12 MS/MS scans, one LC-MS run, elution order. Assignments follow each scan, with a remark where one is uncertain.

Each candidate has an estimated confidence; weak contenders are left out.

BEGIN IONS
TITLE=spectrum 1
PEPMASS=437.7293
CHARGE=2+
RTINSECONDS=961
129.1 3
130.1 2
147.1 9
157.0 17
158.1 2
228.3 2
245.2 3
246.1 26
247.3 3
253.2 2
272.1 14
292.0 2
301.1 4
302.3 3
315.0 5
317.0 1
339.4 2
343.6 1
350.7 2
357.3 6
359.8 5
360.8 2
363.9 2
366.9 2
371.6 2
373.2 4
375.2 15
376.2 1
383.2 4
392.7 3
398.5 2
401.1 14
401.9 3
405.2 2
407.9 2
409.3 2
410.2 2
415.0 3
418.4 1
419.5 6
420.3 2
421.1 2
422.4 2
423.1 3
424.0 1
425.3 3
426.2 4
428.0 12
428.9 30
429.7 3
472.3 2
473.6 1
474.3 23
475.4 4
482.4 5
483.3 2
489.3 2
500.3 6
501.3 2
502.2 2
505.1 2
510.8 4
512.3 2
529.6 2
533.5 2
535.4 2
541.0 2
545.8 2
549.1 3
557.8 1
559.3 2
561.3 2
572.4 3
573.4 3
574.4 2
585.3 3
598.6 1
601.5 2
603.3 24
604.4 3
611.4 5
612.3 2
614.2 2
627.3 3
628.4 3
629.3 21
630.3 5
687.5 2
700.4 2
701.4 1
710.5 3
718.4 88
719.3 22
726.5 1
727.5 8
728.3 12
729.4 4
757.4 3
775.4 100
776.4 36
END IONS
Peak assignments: 147.1 = y1; 157.0 = b2; 246.1 = y2; 272.1 = b3; 375.2 = y3; 376.2 = y3 M+1; 383.2 = b4-H2O; 401.1 = b4; 428.9 = precursor-H2O^2+; 474.3 = y4; 475.4 = y4 M+1; 500.3 = b5; 501.3 = b5 M+1; 585.3 = y5-H2O; 603.3 = y5; 604.4 = y5 M+1; 629.3 = b6; 630.3 = b6 M+1; 718.4 = y6; 719.3 = y6 M+1; 728.3 = b7; 729.4 = b7 M+1; 757.4 = y7-H2O; 775.4 = y7; 776.4 = y7 M+1
Putative peptide: VGDQ(deam)VEVK (0.99)
Chemical formula: C37H63N9O15
Calculated monoisotopic mass: 873.4444 Da
Bond coverage: 7 of 7

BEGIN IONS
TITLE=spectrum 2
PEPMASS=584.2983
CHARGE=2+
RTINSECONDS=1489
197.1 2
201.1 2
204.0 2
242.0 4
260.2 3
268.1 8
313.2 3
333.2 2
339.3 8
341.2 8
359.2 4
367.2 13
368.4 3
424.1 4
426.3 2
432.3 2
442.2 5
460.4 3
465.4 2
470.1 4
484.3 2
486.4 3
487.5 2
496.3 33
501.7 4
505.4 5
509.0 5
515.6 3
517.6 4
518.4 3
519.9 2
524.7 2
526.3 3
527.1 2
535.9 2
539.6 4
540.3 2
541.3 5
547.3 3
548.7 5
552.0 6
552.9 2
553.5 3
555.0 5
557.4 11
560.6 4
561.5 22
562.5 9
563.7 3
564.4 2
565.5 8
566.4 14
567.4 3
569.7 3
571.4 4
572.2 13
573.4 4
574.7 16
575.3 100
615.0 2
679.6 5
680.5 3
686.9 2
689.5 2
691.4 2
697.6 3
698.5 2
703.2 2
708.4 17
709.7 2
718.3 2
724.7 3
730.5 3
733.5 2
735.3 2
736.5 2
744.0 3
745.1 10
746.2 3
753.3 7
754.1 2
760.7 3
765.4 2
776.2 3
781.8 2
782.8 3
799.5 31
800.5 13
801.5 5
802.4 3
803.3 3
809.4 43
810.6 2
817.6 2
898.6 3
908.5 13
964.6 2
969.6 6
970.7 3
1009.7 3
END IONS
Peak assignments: none
Putative peptide: unknown

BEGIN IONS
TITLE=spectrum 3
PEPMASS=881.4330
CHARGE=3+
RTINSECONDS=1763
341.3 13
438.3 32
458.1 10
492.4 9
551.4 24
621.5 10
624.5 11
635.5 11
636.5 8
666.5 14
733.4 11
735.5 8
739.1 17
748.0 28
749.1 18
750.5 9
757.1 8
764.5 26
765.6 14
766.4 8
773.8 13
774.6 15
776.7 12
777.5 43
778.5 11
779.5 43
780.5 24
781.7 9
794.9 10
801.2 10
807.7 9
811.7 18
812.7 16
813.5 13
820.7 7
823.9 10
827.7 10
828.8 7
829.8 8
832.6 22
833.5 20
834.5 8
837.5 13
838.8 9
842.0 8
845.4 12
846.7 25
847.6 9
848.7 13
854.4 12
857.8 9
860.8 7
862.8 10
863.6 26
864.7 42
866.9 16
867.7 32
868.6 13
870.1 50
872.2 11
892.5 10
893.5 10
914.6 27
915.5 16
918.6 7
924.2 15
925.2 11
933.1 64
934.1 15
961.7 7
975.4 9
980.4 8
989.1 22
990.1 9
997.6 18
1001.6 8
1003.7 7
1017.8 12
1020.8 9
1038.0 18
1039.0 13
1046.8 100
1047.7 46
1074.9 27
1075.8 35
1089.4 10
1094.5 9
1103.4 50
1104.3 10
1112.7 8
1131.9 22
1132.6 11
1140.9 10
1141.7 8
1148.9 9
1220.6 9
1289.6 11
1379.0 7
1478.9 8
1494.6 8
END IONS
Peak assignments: 341.3 = y2; 438.3 = y3; 551.4 = y4; 624.5 = b11-H2O^2+; 666.5 = y5; 739.1 = b13-H2O^2+; 748.0 = b13^2+; 777.5 = b7; 778.5 = b7 M+1; 779.5 = y6; 780.5 = y6 M+1; 829.8 = y21^3+; 864.7 = y14^2+; 892.5 = y7; 914.6 = b8; 915.5 = b8 M+1; 989.1 = b17^2+; 1001.6 = b9; 1003.7 = y8-NH3; 1046.8 = b18^2+; 1103.4 = b19^2+; 1148.9 = y9; 1478.9 = y12; 1494.6 = b13
Putative peptide: RGMMTTVHSYTNDQQILDLPH(cam)K (0.75)

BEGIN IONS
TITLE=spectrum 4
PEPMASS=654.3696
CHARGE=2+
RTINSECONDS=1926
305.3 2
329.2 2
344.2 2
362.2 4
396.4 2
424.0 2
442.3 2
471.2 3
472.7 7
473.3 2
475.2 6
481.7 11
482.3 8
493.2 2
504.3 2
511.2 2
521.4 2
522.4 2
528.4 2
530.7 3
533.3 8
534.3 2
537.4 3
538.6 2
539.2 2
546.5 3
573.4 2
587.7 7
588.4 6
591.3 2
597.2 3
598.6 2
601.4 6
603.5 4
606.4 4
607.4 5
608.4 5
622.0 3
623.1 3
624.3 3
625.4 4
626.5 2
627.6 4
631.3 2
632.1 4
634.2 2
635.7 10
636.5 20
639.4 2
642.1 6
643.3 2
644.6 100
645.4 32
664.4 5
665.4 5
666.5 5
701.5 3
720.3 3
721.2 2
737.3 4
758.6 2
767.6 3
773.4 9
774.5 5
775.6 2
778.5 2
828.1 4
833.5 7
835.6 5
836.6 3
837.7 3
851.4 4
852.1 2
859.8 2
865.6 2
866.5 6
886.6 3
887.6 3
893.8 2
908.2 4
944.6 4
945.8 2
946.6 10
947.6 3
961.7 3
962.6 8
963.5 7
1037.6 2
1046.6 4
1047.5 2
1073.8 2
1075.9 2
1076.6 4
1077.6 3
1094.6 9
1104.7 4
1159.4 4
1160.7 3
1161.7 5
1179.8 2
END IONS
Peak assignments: 305.3 = y3; 362.2 = y4; 607.4 = b5; 701.5 = y7; 833.5 = b7; 944.6 = y9; 946.6 = b8; 947.6 = b8 M+1; 1073.8 = y10; 1104.7 = b10; 1161.7 = b11
Putative peptide: SFQ(deam)SRLLLGTGK (0.98)
Chemical formula: C58H98N16O18
Calculated monoisotopic mass: 1306.7245 Da
Bond coverage: 8 of 11

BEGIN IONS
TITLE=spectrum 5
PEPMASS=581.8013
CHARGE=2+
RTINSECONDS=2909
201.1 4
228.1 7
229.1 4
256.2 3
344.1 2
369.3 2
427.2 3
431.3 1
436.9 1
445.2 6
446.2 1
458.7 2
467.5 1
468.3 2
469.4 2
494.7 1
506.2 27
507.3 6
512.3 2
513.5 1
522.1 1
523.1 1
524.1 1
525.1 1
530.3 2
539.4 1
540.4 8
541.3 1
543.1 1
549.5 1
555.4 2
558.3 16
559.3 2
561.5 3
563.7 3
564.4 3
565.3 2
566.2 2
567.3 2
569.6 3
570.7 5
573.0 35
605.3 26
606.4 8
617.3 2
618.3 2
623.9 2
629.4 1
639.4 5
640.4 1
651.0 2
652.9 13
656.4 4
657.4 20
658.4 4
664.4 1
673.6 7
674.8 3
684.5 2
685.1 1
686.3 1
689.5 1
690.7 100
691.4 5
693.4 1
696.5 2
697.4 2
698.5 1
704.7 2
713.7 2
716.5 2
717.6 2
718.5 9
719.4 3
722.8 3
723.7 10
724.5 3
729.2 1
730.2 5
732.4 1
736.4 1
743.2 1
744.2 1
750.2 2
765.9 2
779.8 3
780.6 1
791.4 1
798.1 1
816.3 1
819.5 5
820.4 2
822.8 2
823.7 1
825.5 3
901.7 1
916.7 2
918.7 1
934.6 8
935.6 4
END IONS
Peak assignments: 201.1 = a2; 229.1 = b2; 344.1 = b3; 427.2 = b4-H2O; 445.2 = b4; 446.2 = b4 M+1; 506.2 = y4; 507.3 = y4 M+1; 540.4 = b5-H2O; 541.3 = b5-H2O M+1; 558.3 = b5; 559.3 = b5 M+1; 573.0 = precursor-H2O^2+; 605.3 = y5; 606.4 = y5 M+1; 639.4 = b6-H2O; 640.4 = b6-H2O M+1; 657.4 = b6; 658.4 = b6 M+1; 718.5 = y6; 719.4 = y6 M+1; 819.5 = y7; 820.4 = y7 M+1; 934.6 = y8; 935.6 = y8 M+1
Putative peptide: DLDTIVPFDK (0.99)
Chemical formula: C53H83N11O18
Calculated monoisotopic mass: 1161.5918 Da
Bond coverage: 5 of 9

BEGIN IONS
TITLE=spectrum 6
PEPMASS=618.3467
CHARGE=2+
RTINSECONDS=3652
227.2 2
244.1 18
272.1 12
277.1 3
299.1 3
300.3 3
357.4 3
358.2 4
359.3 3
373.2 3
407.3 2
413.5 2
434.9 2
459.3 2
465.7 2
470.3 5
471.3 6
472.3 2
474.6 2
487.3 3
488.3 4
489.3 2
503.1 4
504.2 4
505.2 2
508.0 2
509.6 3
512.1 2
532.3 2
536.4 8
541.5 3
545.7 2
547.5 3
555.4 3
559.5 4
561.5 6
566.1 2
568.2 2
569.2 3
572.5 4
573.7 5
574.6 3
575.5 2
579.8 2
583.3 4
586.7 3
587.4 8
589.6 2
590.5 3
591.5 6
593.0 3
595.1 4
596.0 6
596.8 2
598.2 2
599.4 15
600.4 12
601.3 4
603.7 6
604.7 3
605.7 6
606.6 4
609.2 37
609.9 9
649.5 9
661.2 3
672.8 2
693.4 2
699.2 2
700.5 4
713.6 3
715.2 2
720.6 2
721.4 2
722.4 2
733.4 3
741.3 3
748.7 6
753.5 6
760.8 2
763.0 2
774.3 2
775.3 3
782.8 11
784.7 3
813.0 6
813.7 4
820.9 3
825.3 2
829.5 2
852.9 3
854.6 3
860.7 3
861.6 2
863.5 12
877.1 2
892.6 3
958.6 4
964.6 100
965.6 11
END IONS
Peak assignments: 244.1 = a2; 272.1 = b2; 373.2 = b3; 407.3 = y3; 470.3 = b4-H2O; 488.3 = b4; 536.4 = y4; 587.4 = b5; 609.2 = precursor-H2O^2+; 649.5 = y5; 700.5 = b6; 829.5 = b7; 863.5 = y7; 964.6 = y8; 965.6 = y8 M+1
Putative peptide: (cam)-TITDVIELFK (0.65)

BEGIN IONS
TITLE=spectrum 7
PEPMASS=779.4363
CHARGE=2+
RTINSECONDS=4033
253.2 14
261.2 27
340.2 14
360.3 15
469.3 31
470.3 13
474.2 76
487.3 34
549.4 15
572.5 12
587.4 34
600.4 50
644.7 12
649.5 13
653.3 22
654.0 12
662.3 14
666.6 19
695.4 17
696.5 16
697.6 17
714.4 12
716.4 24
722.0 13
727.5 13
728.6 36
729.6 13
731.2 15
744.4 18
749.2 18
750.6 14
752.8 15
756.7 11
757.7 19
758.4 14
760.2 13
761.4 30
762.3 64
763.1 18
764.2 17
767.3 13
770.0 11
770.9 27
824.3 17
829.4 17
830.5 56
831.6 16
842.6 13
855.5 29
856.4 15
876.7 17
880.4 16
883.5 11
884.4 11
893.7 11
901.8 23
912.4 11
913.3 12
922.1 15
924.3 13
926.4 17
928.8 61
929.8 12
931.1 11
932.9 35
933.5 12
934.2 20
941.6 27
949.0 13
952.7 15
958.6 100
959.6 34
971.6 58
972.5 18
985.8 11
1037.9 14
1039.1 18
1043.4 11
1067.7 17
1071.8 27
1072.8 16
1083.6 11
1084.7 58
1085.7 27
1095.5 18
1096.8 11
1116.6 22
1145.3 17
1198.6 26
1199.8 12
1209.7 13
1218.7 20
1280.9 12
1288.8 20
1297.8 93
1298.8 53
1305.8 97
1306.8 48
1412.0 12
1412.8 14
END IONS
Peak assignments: 253.2 = b2; 261.2 = y2; 340.2 = b3; 360.3 = y3; 469.3 = b4-H2O; 470.3 = b4-H2O M+1; 474.2 = y4; 487.3 = b4; 572.5 = a5; 587.4 = y5; 600.4 = b5; 716.4 = y6; 728.6 = b6; 729.6 = b6 M+1; 830.5 = y7; 831.6 = y7 M+1; 842.6 = b7; 958.6 = y8; 959.6 = y8 M+1; 971.6 = b8; 972.5 = b8 M+1; 1084.7 = b9; 1085.7 = b9 M+1; 1198.6 = b10; 1199.8 = b10 M+1; 1218.7 = y10; 1297.8 = b11; 1298.8 = b11 M+1; 1305.8 = y11; 1306.8 = y11 M+1
Putative peptide: (+26)-LISFLQNELNVNK (0.90)
Calculated monoisotopic mass: 1556.8562 Da
Bond coverage: 10 of 12

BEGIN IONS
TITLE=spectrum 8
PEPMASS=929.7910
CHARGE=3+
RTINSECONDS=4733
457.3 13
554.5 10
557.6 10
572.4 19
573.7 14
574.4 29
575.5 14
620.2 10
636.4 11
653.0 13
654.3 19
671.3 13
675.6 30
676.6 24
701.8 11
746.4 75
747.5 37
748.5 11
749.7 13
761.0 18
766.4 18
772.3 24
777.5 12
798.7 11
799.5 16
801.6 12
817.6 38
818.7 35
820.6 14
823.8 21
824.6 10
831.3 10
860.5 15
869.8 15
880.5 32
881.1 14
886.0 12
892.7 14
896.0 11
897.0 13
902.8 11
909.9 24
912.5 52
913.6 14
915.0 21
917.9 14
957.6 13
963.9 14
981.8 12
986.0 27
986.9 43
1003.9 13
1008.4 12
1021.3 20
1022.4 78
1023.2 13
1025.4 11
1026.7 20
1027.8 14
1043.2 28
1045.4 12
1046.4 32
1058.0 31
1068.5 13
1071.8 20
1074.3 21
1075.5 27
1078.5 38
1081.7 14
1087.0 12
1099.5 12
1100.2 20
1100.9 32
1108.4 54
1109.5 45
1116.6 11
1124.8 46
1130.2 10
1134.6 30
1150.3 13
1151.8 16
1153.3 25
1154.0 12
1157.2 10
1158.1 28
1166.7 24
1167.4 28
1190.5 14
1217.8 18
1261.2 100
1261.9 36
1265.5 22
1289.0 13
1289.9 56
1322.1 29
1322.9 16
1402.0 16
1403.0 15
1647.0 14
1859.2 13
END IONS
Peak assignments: 457.3 = b4; 572.4 = b5; 574.4 = y5; 575.5 = y5 M+1; 675.6 = y6; 746.4 = y7; 747.5 = y7 M+1; 799.5 = y8-H2O; 817.6 = y8; 823.8 = b14^2+ or y15^2+; 1026.7 = b9; 1027.8 = b9 M+1; 1265.5 = y23^2+; 1647.0 = y15
Putative peptide: EEVVDPEDIDM(ox)LQ(deam)DLVLAATNEALK (0.60) / EEVVDPEDIDM(ox)LQDLVLAATNEALK picked at isotope +1 (0.25)
A deamidated peptide is hard to tell from a heavier isotope of the unmodified one.

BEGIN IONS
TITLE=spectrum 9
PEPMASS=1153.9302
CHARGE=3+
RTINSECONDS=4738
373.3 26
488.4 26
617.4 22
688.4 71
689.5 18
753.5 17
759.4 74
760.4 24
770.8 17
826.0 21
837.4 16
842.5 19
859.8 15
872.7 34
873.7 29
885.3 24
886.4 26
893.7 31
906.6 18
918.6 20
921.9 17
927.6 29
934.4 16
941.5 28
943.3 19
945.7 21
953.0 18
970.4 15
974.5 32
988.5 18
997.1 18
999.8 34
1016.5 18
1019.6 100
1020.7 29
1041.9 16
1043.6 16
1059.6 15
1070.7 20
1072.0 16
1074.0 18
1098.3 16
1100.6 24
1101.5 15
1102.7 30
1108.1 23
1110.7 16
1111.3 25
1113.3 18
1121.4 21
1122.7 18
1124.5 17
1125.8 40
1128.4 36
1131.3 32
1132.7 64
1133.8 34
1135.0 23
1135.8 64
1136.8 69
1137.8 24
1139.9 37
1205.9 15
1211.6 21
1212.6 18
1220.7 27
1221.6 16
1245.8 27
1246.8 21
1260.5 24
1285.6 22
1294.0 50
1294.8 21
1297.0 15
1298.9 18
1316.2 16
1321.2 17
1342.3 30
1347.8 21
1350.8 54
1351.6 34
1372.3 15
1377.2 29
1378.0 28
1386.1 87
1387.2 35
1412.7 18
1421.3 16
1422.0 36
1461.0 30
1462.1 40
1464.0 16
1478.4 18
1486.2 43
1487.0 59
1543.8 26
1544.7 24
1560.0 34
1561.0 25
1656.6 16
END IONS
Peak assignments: 373.3 = y3; 488.4 = y4; 617.4 = y5; 688.4 = y6; 689.5 = y6 M+1; 759.4 = y7; 760.4 = y7 M+1; 872.7 = y8; 999.8 = b19^2+; 1019.6 = y9; 1020.7 = y9 M+1; 1043.6 = b20^2+; 1070.7 = b10; 1132.7 = y10; 1133.8 = y10 M+1; 1220.7 = b23^2+; 1245.8 = y11; 1246.8 = y11 M+1; 1294.0 = b24^2+; 1350.8 = b25^2+; 1386.1 = b26^2+; 1422.0 = b27^2+; 1461.0 = y13; 1486.2 = b28^2+; 1543.8 = b29^2+; 1560.0 = y14; 1561.0 = y14 M+1
Putative peptide: DRIIMLGSAIDDNVAN(deam)SIVSQLLFLAAEDPEK picked at isotope +1 (0.70) / DRIIMLGSAIDDNVANSIVSQ(deam)LLFLAAEDPEK picked at isotope +1 (0.15)

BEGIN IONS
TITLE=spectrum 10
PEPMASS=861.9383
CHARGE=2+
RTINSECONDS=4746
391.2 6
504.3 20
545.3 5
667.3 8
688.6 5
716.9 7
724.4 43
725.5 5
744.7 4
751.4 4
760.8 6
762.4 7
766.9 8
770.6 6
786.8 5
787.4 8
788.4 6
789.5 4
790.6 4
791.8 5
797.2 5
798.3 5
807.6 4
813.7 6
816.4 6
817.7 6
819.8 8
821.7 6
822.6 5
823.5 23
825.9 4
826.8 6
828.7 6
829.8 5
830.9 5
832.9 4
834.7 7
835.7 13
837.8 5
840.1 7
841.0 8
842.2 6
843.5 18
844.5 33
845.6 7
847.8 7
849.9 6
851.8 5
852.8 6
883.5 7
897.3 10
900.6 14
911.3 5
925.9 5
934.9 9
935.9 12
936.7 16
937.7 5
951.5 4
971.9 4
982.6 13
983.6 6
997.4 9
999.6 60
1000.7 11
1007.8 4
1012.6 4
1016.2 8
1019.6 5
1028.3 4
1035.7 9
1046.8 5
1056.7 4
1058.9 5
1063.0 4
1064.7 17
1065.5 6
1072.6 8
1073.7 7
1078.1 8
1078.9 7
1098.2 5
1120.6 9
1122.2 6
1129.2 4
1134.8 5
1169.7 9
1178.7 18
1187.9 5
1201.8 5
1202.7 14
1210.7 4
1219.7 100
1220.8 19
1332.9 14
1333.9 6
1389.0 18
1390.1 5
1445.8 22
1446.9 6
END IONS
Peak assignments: 391.2 = y4; 504.3 = y5; 545.3 = b5; 667.3 = y6; 724.4 = y7; 725.5 = y7 M+1; 787.4 = b7; 823.5 = y8; 883.5 = b8-NH3; 900.6 = b8; 936.7 = y9; 937.7 = y9 M+1; 982.6 = b9-NH3; 983.6 = b9-NH3 M+1; 999.6 = b9; 1000.7 = b9 M+1; 1056.7 = b10; 1064.7 = y10; 1065.5 = y10 M+1; 1178.7 = y11; 1202.7 = b11-NH3; 1219.7 = b11; 1220.8 = b11 M+1; 1332.9 = b12; 1333.9 = b12 M+1; 1389.0 = y13; 1390.1 = y13 M+1; 1445.8 = b13; 1446.9 = b13 M+1
Putative peptide: GYNPINQIVGYLLSGD (0.99)
Chemical formula: C78H119N19O25
Calculated monoisotopic mass: 1721.8625 Da
Bond coverage: 10 of 15

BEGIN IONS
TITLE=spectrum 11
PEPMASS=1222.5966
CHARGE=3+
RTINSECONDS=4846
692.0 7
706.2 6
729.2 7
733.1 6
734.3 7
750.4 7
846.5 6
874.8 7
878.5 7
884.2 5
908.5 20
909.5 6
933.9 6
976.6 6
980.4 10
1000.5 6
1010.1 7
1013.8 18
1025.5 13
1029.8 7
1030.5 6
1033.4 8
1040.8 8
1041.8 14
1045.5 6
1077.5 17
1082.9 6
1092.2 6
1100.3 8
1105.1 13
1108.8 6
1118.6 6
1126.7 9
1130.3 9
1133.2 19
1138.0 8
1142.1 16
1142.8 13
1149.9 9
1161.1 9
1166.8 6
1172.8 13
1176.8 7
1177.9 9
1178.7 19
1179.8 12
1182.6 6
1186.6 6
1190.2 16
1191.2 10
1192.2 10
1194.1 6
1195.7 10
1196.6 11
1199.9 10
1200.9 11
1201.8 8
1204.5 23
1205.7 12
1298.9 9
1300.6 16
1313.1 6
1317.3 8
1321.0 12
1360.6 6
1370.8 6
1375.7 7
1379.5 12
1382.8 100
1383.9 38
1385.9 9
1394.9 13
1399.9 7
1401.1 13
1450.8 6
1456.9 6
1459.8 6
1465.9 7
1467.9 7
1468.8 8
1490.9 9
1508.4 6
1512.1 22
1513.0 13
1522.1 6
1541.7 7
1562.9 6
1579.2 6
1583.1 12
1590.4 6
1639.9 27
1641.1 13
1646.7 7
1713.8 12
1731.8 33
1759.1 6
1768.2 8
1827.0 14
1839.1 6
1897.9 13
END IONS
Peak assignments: 692.0 = y12^2+; 750.4 = b14^2+; 878.5 = y8; 908.5 = b9; 909.5 = b9 M+1; 1025.5 = y9; 1126.7 = b11; 1142.8 = b22^2+; 1172.8 = y10; 1382.8 = y12; 1383.9 = y12 M+1; 1394.9 = b26^2+; 1590.4 = b29^2+; 1639.9 = y15; 1641.1 = y15 M+1; 1713.8 = b16; 1731.8 = b32^2+; 1827.0 = b17; 1897.9 = b18
Putative peptide: HDTIGVDAVAM(ox)C(cam)VNDVLAQ(deam)GAEPLFFLDYLAVGK (0.45) / HDTIGVDAVAM(ox)C(cam)VN(deam)DVLAQGAEPLFFLDYLAVGK (0.25) / HDTIGVDAVAM(ox)C(cam)VNDVLAQGAEPLFFLDYLAVGK picked at isotope +1 (0.15)

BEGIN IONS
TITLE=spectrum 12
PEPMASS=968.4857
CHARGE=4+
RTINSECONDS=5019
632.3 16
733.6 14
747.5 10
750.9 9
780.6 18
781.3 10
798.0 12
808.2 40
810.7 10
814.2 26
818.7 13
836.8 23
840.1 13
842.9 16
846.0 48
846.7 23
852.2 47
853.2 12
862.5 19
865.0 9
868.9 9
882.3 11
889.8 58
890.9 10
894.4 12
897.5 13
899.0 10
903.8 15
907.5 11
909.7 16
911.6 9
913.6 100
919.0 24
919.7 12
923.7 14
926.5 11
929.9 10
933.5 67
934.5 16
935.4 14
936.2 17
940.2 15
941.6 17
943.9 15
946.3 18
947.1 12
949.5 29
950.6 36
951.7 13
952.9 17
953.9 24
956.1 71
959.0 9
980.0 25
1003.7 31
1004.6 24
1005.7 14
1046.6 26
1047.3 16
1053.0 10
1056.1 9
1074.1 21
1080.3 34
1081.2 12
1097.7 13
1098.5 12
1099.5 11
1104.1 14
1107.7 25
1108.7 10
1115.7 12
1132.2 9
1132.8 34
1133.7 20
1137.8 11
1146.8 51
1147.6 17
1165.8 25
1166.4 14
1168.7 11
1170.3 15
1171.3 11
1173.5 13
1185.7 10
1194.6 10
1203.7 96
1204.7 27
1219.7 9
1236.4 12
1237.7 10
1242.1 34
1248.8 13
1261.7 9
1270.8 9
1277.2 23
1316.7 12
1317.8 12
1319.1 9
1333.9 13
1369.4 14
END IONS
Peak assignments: 632.3 = y6; 733.6 = y7; 852.2 = b24^3+; 862.5 = y8; 889.8 = y25^3+ or b25^3+; 913.6 = b26^3+; 933.5 = y9; 934.5 = y9 M+1; 941.6 = y18^2+; 1003.7 = b29^3+; 1004.6 = y10; 1005.7 = y10 M+1; 1080.3 = b31^3+; 1115.7 = y11-NH3; 1132.8 = y11; 1133.7 = y11 M+1; 1203.7 = y12; 1261.7 = b13; 1333.9 = y25^2+
Putative peptide: KDGQ(deam)TEMVAVSGGFVEVRPDHVTILAQAAETAEGIDK picked at isotope +1 (0.65) / KDGQTEMVAVSGGFVEVRPDHVTILAQ(deam)AAETAEGIDK picked at isotope +1 (0.25)

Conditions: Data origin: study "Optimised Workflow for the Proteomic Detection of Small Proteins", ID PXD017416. The sample under study is from Bacillus subtilis subsp. subtilis str. 168. Experimental condition: strain: 168 trp+; material: cells (intracellular proteins); extract: Lys-C digest; method: LTQ Orbitrap Elite, CID. Fragmentation used: CID. Fragment masses are of low resolution, good to about 0.5 m/z.